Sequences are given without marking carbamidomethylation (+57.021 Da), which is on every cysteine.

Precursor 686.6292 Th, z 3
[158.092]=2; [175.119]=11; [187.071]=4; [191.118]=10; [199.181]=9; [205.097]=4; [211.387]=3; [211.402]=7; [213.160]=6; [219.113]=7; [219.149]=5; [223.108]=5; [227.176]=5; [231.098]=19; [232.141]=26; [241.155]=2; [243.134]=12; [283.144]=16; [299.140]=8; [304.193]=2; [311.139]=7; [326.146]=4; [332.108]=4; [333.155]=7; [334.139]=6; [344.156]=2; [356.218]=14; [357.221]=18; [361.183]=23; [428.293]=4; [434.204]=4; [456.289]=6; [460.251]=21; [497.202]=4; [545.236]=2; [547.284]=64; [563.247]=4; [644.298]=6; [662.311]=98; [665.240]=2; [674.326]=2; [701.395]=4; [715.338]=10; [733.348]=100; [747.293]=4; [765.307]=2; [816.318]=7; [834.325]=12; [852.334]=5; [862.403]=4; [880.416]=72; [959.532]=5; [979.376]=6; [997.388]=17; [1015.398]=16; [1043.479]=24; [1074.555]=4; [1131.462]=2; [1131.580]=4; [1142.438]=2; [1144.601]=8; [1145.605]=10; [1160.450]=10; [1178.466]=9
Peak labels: {"y1 +R": 175.119, "y2 +G": 232.141, "y3 +E": 361.183, "y4 +V": 460.251, "y5 +S": 547.284, "y6 +D": 662.311, "y7 +A": 733.348, "y8 +F": 880.416, "y9 +Y": 1043.479, "b2 +FG": 205.097, "b3 +Q": 333.155, "b4 +T": 434.204, "b5 +E": 563.247, "b7 +N[Deamidated]S": 765.307, "b8 +S": 852.334, "b9 +Y": 1015.398, "b10 +Y": 1178.466, "y1-NH3": 158.092, "y3-NH3": 344.156, "y6-H2O": 644.298, "y7-H2O": 715.338, "y8-H2O": 862.403, "b5-H2O": 545.236, "b7-H2O": 747.293, "b8-H2O": 834.325, "b9-H2O": 997.388, "b10-H2O": 1160.450, "int. AD": 187.071, "int. FA-CO": 191.118, "int. FA": 219.113, "int. TE": 231.098, "int. YF-CO": 283.144, "int. YF": 311.139, "int. EN[Deamidated]S": 332.108, "int. FAD": 334.139, "int. YFAD": 497.202}
Peptide candidates:
#1 FGQTEN[Deamidated]SSYYFADSVEGR [0.95]
Chemical formula: C90H124N22O34 | Mass error: +0.4 ppm | Explained intensity: 79% | Backbone bonds with an ion: 15 of 17 | Source protein: Glutamine synthetase (glnA, P77961) | Residues: 143-160 | Organism: Synechocystis sp.

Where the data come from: The sample analysed here came from Synechocystis sp. PCC 6803 substr. GT-I. The study asks why oscillating transcription under day-night cycles does not translate into oscillating protein levels in cyanobacteria. Synechocystis sp. PCC 6803 was grown in a turbidostat photobioreactor under an artificial sinusoidal day-night light regime and sampled at five diurnal time points in duplicate. The runs are the shotgun proteomics layer of a transcriptome, translatome and proteome comparison. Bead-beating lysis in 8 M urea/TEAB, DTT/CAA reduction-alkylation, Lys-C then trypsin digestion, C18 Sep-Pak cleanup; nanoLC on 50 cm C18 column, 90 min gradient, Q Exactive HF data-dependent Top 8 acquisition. Sample details: strain: PCC 6803 substrain GT-I; material: cells; medium: BG-11; setting: turbidostat photobioreactor, artificial day-night light regime, 7% CO2. Cleavage enzyme: trypsin. Instrument = Q Exactive HF; fragmentation = HCD.